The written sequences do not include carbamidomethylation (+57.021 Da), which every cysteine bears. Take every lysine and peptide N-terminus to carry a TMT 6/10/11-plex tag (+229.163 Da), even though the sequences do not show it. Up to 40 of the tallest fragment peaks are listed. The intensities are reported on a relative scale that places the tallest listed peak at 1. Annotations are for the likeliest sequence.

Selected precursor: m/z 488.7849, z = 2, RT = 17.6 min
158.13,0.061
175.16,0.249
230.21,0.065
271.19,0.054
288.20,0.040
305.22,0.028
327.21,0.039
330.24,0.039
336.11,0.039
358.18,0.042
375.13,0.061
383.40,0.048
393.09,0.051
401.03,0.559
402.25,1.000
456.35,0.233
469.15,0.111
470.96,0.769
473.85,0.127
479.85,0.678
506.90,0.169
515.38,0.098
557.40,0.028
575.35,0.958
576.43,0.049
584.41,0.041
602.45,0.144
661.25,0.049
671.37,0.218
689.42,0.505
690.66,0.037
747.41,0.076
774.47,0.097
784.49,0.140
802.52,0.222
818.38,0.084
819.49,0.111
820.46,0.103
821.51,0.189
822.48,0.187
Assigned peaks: 175.16 [y_1], 288.20 [y_2], 375.13 [y_3], 575.35 [y_5], 402.25 [b_2], 515.38 [b_3], 602.45 [b_4], 689.42 [b_5], 802.52 [b_6], 158.13 [y_1-NH3], 271.19 [y_2-NH3], 358.18 [y_3-NH3], 557.40 [y_5-H2O], 584.41 [b_4-H2O], 671.37 [b_5-H2O], 784.49 [b_6-H2O], 774.47 [a_6], 479.85 [precursor-H2O^2], 576.43 [y_5 isotope]
Putative peptide: GDLSSIR (prob. 0.99)
Precursor mass error: +0.0 ppm | Matched intensity: 60% | Backbone bonds with an ion: 5 of 6 | Taxon: Homo sapiens | Observed mass: 975.555 Da

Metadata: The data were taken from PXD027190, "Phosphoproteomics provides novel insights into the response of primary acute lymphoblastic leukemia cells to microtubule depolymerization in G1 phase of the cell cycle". Sample species: Homo sapiens. Sample details: strain: ALL-5 primary acute lymphoblastic leukemia cells; material: cells (G1 phase, elutriated); health: acute lymphoblastic leukemia; medium: Iscove's Modified Dulbecco's Medium with supplements; extract: phosphopeptide enriched (TiO2 and Fe-NTA). Proteins were cut into peptides with trypsin. What were the spectra measured on? Orbitrap Fusion Lumos. Fragment tolerance: 0.5 m/z.